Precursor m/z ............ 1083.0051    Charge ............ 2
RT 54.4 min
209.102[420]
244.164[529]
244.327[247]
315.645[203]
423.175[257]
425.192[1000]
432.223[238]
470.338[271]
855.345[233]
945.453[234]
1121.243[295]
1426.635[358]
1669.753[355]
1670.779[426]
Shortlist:
- TWHAPGTKPEDLMGPDGMPK (confidence 0.60)
Fragment matches: {"y2": 244.164, "b3": 425.192, "y4": 432.223, "y9": 945.453}

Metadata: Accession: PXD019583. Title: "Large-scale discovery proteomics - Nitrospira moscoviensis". Sample organism: Nitrospira moscoviensis. The sample: run type: fraction series; strain: M-1; genome: NZ_CP011801.1; material: cells; medium: NOB mineral salts medium with nitrite; setting: membrane bioreactor, steady state; extract: soluble protein fraction, high pH reversed-phase fractionated; fraction: high pH fraction 5. Digestion of the proteins employed trypsin. The mass spectrometer was Q Exactive.